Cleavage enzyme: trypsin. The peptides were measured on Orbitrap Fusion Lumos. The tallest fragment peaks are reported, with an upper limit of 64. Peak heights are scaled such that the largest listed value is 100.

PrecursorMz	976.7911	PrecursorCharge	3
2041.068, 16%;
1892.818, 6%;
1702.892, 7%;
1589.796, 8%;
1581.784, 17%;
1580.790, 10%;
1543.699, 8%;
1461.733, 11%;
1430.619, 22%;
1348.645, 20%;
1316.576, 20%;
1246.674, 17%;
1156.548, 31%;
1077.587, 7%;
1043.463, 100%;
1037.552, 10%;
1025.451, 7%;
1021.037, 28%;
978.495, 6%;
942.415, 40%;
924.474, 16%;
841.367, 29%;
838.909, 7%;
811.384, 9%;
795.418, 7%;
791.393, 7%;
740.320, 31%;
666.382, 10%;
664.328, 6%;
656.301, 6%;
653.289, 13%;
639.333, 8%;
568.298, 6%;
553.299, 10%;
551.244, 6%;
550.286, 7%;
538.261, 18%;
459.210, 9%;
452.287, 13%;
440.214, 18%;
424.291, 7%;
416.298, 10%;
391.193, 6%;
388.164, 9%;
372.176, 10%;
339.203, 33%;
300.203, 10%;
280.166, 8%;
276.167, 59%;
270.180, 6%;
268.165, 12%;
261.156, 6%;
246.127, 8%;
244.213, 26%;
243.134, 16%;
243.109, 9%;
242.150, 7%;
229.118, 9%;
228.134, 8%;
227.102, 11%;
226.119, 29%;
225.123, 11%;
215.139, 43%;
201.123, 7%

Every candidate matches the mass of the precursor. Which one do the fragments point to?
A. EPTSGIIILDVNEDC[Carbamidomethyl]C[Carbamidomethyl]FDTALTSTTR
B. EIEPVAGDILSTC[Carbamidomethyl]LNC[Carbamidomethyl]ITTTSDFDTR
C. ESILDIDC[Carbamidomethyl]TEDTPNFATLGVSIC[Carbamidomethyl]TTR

EIEPVAGDILSTC[Carbamidomethyl]LNC[Carbamidomethyl]ITTTSDFDTR, choice B.

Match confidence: 99%
Peak annotations: 1043.463: y9, 276.167: y2, 215.139: a2, 942.415: y8, 740.320: y6, 1156.548: y10, 841.367: y7, 1430.619: y12, 1316.576: y11, 440.214: int(PVAGD), 538.261: y4, 924.474: b9, 243.134: b2, 653.289: y5, 268.165: int(PVA), 225.123: b2-H2O, 227.102: int(EP), 553.299: int(PVAGDI), 1037.552: b10, 372.176: b3, 388.164: int(C[Carbamidomethyl]LN), 811.384: b8, 229.118: int(DI), 1543.699: y13, 228.134: int(LN), 639.333: b6, 550.286: b5-H2O, 1025.451: y9-H2O, 201.123: int(LS), 391.193: y3, 568.298: b5